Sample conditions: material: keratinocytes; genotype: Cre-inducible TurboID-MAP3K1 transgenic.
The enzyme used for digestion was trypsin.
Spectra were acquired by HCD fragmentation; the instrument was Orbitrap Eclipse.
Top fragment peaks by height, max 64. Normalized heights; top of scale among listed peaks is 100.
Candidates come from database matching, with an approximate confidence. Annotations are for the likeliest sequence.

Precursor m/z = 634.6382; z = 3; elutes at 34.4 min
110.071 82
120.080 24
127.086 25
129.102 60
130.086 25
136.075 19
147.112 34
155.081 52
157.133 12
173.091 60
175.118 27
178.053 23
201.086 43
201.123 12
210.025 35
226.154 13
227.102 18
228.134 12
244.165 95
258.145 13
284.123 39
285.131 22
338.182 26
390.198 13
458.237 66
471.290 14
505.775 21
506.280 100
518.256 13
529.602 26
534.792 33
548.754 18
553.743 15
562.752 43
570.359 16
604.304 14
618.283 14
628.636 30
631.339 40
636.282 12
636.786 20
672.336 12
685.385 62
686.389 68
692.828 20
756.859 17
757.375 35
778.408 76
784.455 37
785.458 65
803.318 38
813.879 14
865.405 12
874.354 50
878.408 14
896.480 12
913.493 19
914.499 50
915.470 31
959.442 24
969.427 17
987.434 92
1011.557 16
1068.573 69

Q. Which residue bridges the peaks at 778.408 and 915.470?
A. It works out to 137.062, which fits histidine (H) (residue mass 137.059).

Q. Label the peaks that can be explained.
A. 147.112: y1 +K, 390.198: y3 +NE, 518.256: y4 +Q, 631.339: y5 +L, 778.408: y6 +F, 915.470: y7 +H, 458.237: y7^2, 672.336: y11^2, 529.602: y13^3 +SR, 201.086: b2 +EA, 803.318: b7, 874.354: b8 +A, 987.434: b9 +I, 562.752: b10^2 +H, 636.282: b11^2 +F, 692.828: b12^2 +L, 756.859: b13^2 +Q, 813.879: b14^2 +N, 878.408: b15^2 +E, 129.102: y1-H2O, 130.086: y1-NH3, 258.145: y2-H2O, 505.775: y8-H2O^2, 969.427: b9-H2O, 553.743: b10-H2O^2, 173.091: a2, 959.442: a9, 628.636: prec-H2O^3, 110.071: imm. H, 120.080: imm. F

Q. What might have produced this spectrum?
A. {"EADSREDAIHFLQNEK": "near certain, 99%"}
Further peaks fit a co-eluting peptide: AEGPEVDVNLPK [z=2] - 244.165: y2, 471.290: y4, 570.359: y5, 685.385: y6, 784.455: y7, 913.493: y8